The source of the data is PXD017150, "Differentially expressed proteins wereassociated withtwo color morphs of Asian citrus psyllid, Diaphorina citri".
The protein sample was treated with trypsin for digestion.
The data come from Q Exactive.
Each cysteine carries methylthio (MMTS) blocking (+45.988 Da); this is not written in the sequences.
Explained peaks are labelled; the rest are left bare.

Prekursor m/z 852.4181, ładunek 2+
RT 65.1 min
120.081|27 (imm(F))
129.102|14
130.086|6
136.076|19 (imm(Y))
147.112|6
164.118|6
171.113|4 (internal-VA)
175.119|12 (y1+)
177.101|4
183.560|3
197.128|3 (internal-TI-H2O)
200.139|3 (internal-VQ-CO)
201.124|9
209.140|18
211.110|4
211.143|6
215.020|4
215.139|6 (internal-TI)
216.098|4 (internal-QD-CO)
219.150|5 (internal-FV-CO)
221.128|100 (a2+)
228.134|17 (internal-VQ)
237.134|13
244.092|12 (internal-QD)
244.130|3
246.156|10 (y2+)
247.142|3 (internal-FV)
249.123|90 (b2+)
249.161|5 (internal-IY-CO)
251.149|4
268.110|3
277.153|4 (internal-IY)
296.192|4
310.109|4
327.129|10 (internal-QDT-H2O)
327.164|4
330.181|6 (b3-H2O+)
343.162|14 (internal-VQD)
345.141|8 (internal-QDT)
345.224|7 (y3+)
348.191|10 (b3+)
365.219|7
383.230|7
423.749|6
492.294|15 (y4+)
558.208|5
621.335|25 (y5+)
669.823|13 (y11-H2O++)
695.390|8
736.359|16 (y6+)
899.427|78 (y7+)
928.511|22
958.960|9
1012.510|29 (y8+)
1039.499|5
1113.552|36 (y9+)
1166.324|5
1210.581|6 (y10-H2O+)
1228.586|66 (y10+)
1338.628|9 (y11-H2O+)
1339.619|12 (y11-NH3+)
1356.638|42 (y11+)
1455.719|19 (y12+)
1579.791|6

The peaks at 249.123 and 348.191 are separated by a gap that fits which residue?
Taking the difference yields 99.068, in agreement with valine (V), residue mass 99.068.

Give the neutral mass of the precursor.
A neutral mass of 1702.822 Da follows from (m/z − 1.00728) × 2.

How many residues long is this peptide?
14 residues in total.

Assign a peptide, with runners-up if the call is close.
{"TFVQDTIYDEFVAR": "very high, 99%"}